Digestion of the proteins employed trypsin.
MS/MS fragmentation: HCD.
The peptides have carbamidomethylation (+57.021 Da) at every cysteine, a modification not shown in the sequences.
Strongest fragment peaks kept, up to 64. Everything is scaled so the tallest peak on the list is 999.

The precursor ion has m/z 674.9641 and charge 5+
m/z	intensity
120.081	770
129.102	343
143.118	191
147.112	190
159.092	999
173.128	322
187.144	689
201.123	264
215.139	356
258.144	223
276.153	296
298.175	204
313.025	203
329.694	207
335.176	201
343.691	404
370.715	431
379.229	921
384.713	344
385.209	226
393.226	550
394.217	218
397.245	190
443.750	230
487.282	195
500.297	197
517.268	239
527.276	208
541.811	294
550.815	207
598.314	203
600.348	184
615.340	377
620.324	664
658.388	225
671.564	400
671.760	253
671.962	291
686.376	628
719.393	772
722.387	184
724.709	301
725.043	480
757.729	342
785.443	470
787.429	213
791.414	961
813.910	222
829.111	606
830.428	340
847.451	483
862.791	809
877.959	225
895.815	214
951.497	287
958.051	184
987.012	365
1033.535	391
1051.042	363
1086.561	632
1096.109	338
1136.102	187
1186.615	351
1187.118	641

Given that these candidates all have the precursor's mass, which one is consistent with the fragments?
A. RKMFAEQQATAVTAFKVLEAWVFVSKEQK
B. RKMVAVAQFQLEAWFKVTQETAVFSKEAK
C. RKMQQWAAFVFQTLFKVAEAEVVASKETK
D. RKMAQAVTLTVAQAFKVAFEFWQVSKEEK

D; RKMAQAVTLTVAQAFKVAFEFWQVSKEEK.

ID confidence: 99%
Annotation: 147.112: y1 +K; 276.153: y2 +E; 620.324: y5 +SKE; 719.393: y6 +V; 847.451: y7 +Q; 1033.535: y8 +W; 517.268: y8 2+; 813.910: y13 2+; 877.959: y14 2+ +K; 951.497: y15 2+ +F; 987.012: y16 2+ +A; 1051.042: y17 2+ +Q; 1086.561: y18 2+ +A; 724.709: y18 3+; 1136.102: y19 2+ +V; 757.729: y19 3+; 1186.615: y20 2+ +T; 791.414: y20 3+; 829.111: y21 3+ +L; 862.791: y22 3+ +T; 895.815: y23 3+ +V; 487.282: b4; 615.340: b5 +Q; 686.376: b6 +A; 343.691: b6 2+; 785.443: b7 +V; 393.226: b7 2+; 443.750: b8 2+ +T; 500.297: b9 2+ +L; 550.815: b10 2+ +T; 600.348: b11 2+ +V; 958.051: b18 2+; 1096.109: b20 2+ +FE; 129.102: y1-H2O; 258.144: y2-H2O; 830.428: y7-NH3; 598.314: b5-NH3; 335.176: b6-NH3 2+; 384.713: b7-NH3 2+; 541.811: b10-H2O 2+; 671.564: parent-NH3 5+; 173.128: int(VT-CO); 187.144: int(TL-CO); 201.123: int(VT); 215.139: int(TL); 120.081: immonium F; 159.092: immonium W; 671.760: parent-NH3 5+ isotope; 671.962: parent-NH3 5+ 2nd isotope; 725.043: y18 3+ isotope; 1187.118: y20 2+ isotope